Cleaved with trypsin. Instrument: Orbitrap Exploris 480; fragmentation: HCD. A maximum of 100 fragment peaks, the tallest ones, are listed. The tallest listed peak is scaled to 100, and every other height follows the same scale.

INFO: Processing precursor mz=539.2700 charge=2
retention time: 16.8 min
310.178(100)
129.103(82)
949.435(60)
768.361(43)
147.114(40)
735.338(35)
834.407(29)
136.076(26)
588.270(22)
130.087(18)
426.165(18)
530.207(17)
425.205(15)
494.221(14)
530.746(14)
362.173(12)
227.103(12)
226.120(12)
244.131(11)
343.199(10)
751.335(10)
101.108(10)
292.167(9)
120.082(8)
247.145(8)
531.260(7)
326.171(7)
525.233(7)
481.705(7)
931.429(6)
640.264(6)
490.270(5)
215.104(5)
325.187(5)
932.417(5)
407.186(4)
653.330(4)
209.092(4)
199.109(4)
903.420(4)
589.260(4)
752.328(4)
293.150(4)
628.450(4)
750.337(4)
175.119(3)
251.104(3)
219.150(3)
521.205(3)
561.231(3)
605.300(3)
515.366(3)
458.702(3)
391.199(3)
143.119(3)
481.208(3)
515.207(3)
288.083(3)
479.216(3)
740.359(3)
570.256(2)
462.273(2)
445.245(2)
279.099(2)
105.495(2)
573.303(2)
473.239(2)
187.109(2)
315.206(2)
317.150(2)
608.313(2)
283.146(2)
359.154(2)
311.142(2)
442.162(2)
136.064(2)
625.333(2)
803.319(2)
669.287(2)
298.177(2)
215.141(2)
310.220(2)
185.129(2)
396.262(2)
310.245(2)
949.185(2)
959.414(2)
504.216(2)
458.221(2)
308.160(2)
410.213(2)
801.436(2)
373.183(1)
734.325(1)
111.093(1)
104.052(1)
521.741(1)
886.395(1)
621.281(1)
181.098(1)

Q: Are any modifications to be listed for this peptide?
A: No modification to report.

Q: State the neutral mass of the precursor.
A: Taking the proton mass 1.00728 off the m/z and then multiplying by 2 gives 1076.525 Da.

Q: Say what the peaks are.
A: 147.114 y1+ +K, 310.178 y2+ +Y, 425.205 y3+ +D, 588.270 y4+ +Y, 735.338 y5+ +F, 834.407 y6+ +V, 949.435 y7+ +D, 244.131 b2+ +KD, 343.199 b3+ +V, 490.270 b4+ +F, 653.330 b5+ +Y, 768.361 b6+ +D, 931.429 b7+ +Y, 129.103 y1-H2O+, 130.087 y1-NH3+, 292.167 y2-H2O+, 293.150 y2-NH3+, 570.256 y4-H2O+, 932.417 y7-NH3+, 226.120 b2-H2O+, 227.103 b2-NH3+, 325.187 b3-H2O+, 326.171 b3-NH3+, 473.239 b4-NH3+, 751.335 b6-NH3+, 101.108 a1+, 315.206 a3+, 462.273 a4+, 187.109 internal-DV-CO, 215.104 internal-DV, 219.150 internal-VF-CO, 247.145 internal-VF, 251.104 internal-YD-CO, 279.099 internal-YD, 283.146 internal-FY-CO, 311.142 internal-FY, 362.173 internal-DVF, 410.213 internal-VFY, 426.165 internal-FYD, 442.162 internal-YDY, 525.233 internal-DVFY, 120.082 Imm-F, 136.076 Imm-Y

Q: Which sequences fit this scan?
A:
1) KDVFYDYK - 0.99

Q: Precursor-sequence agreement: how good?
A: The computed m/z is 539.2662; the error is therefore +7.0 ppm.

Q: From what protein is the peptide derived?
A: Thiosulfate reductase (C3Y92_16355, A0A4P6HN92, Solidesulfovibrio carbinolicus), residues 153 to 160.